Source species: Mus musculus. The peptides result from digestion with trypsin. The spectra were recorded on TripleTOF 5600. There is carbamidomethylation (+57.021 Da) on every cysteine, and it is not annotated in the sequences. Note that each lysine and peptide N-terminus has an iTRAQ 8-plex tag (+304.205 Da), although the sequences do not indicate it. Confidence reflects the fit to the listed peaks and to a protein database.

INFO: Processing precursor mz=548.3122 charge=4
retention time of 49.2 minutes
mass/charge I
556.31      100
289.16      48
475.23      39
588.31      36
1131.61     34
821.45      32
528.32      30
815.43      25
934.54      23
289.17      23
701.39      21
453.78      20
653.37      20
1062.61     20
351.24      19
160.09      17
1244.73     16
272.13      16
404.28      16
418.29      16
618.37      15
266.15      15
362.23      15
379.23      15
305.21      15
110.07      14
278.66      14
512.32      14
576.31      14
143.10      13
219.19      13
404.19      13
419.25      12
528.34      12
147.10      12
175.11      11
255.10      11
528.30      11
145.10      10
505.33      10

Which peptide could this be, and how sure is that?
GGHPPAIQSLINLLADNR
Assignment confidence: 99%

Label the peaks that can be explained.
int. PPA at 266.15, y2-NH3 at 272.13, b3 2+ at 278.66, y2 at 289.16, intact tag at 305.21, b1 at 362.23, int. PPAI at 379.23, y3 at 404.19, b2 at 419.25, y4 at 475.23, a3 at 528.32, b3 at 556.31, y5 at 588.31, b4 at 653.37, y6 at 701.39, y7 at 815.43, b6 at 821.45, b7 at 934.54, b8 at 1062.61, b9-H2O at 1131.61